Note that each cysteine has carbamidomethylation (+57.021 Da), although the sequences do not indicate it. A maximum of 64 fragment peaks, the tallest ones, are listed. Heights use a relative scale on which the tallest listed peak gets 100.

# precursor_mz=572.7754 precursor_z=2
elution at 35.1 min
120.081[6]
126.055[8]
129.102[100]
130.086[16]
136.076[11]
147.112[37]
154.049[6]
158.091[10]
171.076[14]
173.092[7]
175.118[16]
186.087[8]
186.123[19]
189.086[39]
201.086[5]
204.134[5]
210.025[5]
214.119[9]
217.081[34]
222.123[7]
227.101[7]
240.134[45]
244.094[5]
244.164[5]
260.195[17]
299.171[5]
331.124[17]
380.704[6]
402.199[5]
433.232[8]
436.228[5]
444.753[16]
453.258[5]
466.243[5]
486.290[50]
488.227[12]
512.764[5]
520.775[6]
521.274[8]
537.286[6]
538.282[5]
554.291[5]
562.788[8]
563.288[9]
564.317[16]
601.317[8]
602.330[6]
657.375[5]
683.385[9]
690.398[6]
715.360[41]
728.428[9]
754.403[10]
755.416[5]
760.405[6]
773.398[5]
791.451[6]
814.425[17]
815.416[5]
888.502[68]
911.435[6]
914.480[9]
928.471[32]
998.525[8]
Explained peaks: {"y1 +K": 147.112, "y2 +L": 260.195, "y4 +PE": 486.290, "y5 +D": 601.317, "y6 +N": 715.360, "y7 +V": 814.425, "y8 +N": 928.471, "b2 +SE": 217.081, "b3 +N": 331.124, "y1-H2O": 129.102, "y1-NH3": 130.086, "y8-NH3": 911.435, "a2": 189.086}
Proposed sequence: SENVNDPELK, 0.99
Matched intensity: 46%
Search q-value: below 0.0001
Order not shown by the fragments: S1-E2, P7-E8

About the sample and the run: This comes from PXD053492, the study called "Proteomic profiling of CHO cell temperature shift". The biological material was derived from Cricetulus griseus. Sample conditions: strain: CHO-K1 (monoclonal antibody producing); material: cells; medium: SFM-II; treatment: temperature shift to 31 °C. The protein sample was treated with trypsin for digestion. Setup: Orbitrap Eclipse, HCD.